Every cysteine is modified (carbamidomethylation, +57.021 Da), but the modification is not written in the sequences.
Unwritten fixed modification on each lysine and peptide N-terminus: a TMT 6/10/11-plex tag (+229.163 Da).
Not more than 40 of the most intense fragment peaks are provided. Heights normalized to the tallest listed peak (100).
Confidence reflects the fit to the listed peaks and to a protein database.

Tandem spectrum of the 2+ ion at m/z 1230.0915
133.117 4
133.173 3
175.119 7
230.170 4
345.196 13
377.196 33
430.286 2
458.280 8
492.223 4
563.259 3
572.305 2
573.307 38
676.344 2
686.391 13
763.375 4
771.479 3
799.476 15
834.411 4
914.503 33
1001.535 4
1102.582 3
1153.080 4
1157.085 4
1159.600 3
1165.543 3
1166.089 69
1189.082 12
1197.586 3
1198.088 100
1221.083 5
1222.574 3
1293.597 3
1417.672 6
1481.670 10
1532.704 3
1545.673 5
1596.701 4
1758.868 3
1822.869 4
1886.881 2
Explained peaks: 1198.088 is parent-CH4SO 2+, 573.307 is b3, 914.503 is b6, 377.196 is y3, 799.476 is b5, 686.391 is b4, 345.196 is b1, 1481.670 is y15-CH4SO, 458.280 is b2, 175.119 is y1, 1221.083 is parent-H2O 2+, 1545.673 is y15, 230.170 is whole tag, 834.411 is y8, 1596.701 is y16-CH4SO, 1822.869 is y18-CH4SO, 763.375 is y7, 492.223 is y4, 1001.535 is b7, 771.479 is a5, 1293.597 is y13-CH4SO, 563.259 is y5, 1159.600 is b9, 1102.582 is b8, 430.286 is a2, 676.344 is y6
What it could be:
1. DLDLIDSTGAM[Oxidation]M[Oxidation]TASLADAMR (near certain)
Modifications: oxidation on M11 and oxidation on M12
Mass error: +3.7 ppm
Explained intensity: 73%
Bonds covered: 16 of 20
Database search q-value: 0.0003

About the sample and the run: This one is from Oceanidesulfovibrio marinus. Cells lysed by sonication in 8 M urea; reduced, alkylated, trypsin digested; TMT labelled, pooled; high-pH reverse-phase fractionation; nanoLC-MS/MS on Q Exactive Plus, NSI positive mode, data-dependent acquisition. The peptides result from digestion with trypsin. Precursors were fragmented using HCD; instrument: Q Exactive Plus.